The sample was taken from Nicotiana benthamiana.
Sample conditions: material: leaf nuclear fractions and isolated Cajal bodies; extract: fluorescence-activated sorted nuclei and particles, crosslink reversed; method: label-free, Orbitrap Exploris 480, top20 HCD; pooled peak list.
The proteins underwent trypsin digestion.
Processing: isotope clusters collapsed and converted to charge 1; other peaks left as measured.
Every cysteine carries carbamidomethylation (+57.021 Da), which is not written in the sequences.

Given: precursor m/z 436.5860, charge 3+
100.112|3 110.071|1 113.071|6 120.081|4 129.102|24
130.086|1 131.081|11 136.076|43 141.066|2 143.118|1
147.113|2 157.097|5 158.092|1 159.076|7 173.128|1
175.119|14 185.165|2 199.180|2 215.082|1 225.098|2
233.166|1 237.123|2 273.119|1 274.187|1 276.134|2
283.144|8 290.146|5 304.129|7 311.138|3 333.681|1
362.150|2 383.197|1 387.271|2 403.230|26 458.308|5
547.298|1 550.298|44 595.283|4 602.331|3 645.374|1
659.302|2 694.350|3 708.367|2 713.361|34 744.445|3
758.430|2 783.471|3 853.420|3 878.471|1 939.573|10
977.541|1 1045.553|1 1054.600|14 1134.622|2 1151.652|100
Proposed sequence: GVPDRPEVALVR
Probability: 99%
Modified residues: none
Formula: C57H98N18O17
Theoretical neutral mass: 1306.7357 Da
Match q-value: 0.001
Annotation:
* 1151.652 = y_10
* 129.102 = a_2
* 175.119 = y_1
* 1054.600 = y_9
* 939.573 = y_8
* 458.308 = y_4
* 157.097 = b_2
* 595.283 = internal PDRPE
* 694.350 = internal PDRPEV
* 783.471 = y_7
* 387.271 = y_3
* 1134.622 = y_10-NH3
* 274.187 = y_2
* 158.092 = y_1-NH3